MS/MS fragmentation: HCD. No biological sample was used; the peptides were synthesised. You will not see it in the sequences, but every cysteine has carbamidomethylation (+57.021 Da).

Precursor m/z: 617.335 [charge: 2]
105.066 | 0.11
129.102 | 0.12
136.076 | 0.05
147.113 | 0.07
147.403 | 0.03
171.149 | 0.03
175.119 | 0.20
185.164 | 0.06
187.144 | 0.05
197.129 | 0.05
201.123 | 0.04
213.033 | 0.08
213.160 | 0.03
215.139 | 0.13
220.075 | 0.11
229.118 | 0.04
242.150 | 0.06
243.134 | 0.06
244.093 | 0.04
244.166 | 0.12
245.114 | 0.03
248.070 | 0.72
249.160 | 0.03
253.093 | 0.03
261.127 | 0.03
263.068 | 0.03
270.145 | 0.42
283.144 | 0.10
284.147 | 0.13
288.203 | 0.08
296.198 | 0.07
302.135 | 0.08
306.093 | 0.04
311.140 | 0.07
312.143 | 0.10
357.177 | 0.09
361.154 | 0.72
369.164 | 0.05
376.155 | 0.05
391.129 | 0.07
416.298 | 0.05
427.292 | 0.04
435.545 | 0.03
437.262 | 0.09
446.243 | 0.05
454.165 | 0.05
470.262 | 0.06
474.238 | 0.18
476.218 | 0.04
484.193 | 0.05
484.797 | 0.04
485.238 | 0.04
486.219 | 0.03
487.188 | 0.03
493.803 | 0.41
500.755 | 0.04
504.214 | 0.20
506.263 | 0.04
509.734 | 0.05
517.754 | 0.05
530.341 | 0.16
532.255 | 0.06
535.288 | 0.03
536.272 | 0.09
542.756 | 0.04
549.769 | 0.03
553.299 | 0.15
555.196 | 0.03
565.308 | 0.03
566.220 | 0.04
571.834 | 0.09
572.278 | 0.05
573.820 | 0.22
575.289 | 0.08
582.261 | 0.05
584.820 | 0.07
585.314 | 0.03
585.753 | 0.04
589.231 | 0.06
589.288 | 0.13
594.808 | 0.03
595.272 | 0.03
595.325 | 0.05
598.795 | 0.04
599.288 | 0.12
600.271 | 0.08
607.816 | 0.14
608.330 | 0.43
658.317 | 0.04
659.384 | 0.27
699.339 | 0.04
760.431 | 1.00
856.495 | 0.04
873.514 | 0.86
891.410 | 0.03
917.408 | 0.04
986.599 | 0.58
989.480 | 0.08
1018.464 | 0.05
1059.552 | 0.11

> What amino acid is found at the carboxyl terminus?
Arginine (R).

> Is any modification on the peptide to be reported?
None.

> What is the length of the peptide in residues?
Residues: 10.

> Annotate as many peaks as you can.
175.119: y(1)+ | 288.203: y(2)+ | 416.298: y(3)+ | 530.341: y(4)+ | 659.384: y(5)+ | 760.431: y(6)+ | 873.514: y(7)+ | 437.262: y(7)++ | 986.599: y(8)+ | 493.803: y(8)++ | 573.820: y(9)++ | 248.070: b(2)+ | 361.154: b(3)+ | 474.238: b(4)+ | 575.289: b(5)+ | 1059.552: b(9)+ | 856.495: y(7)-NH3+ | 484.797: y(8)-H2O++ | 565.308: y(9)-NH3++ | 220.075: a(2)+ | 446.243: a(4)+ | 608.330: precursor-H2O++ | 187.144: internal LT-CO | 197.129: internal LT-H2O | 215.139: internal LT | 244.093: internal EN

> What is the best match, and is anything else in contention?
SCLLTENKIR, 99%

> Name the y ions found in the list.
y1, y2, y3, y4, y5, y6, y7, y8 and y9.

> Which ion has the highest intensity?
Identity of m/z 760.431: y(6)+ - the last 6 residues (TENKIR), charge 1+.

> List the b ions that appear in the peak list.
b2, b3, b4, b5 and b9.

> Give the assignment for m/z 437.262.
mz=437.262; ion=y(7)++; description=the last 7 residues (LTENKIR), charge 2+